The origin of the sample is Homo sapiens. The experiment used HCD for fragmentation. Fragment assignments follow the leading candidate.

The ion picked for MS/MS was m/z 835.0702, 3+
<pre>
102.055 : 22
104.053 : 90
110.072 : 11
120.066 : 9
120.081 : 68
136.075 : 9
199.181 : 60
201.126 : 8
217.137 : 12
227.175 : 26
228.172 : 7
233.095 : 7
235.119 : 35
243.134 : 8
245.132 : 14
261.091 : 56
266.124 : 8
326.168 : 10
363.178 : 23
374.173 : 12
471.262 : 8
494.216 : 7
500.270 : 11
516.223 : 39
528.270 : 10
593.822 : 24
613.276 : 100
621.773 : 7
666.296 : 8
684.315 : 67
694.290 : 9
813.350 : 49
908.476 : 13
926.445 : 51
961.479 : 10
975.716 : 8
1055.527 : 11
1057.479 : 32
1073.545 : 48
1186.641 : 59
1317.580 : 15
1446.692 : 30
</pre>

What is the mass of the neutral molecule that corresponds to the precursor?
Neutral mass = 3 × (m/z − 1.00728) = 2502.189 Da.

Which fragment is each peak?
120.07,y1
516.22,y4
613.28,y5
684.32,y6
813.35,y7
926.45,y8
1057.48,y9
1317.58,y11
227.18,b2
500.27,b5
1073.55,b10
1186.64,b11
1446.69,b13
102.06,y1-H2O
233.10,y2-H2O
666.30,y6-H2O
908.48,b9-H2O
1055.53,b10-H2O
199.18,a2
217.14,int(LM-CO)
235.12,int(PH)
243.13,int(LE)
245.13,int(LM)
261.09,int(ME)
266.12,int(HQ)
326.17,int(PID)
363.18,int(PHQ)
374.17,int(LME)
494.22,int(PHQM)
104.05,M immonium
110.07,H immonium
120.08,F immonium

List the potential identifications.
LIGDTPIDTFLMEMLEAPHQMT (0.99)

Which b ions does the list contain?
b2, b5, b10, b11 and b13.